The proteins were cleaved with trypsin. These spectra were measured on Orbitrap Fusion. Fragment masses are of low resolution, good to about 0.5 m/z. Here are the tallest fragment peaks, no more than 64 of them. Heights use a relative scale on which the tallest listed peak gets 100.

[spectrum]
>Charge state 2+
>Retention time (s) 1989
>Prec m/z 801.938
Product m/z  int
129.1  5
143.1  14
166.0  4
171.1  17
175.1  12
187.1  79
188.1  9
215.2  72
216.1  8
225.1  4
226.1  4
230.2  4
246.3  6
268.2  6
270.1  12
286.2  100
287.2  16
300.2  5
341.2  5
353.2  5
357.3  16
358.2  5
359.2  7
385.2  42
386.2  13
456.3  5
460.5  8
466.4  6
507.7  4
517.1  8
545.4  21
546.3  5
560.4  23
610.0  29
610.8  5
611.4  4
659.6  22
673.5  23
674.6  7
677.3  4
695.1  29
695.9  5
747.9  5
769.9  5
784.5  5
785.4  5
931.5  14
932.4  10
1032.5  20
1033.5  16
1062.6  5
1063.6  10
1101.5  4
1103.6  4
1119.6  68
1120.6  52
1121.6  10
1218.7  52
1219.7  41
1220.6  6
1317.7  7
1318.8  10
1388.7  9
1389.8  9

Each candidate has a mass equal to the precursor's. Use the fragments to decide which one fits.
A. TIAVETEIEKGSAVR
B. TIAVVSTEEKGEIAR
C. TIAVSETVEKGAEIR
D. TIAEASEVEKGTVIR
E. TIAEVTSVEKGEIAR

B (TIAVVSTEEKGEIAR). Series b and y, matched ions: 11 for A, 20 for B, 12 for C, 9 for D and 11 for E.

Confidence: very high
Assigned peaks:
y1: 175.1
a2: 187.1
b2: 215.2
y2: 246.3
b3-H2O: 268.2
b3: 286.2
y3-H2O: 341.2
a4: 357.3
y3: 359.2
b4: 385.2
b4 M+1: 386.2
a5: 456.3
y9++: 517.1
y5: 545.4
y5 M+1: 546.3
y10++: 560.4
y11++: 610.0
y12++: 659.6
y6: 673.5
y6 M+1: 674.6
y13++: 695.1
y7-H2O: 784.5
y7-NH3: 785.4
y8: 931.5
y8 M+1: 932.4
y9: 1032.5
y9 M+1: 1033.5
y10-H2O: 1101.5
y10: 1119.6
y10 M+1: 1120.6
y11: 1218.7
y11 M+1: 1219.7
y12: 1317.7
y13: 1388.7
y13 M+1: 1389.8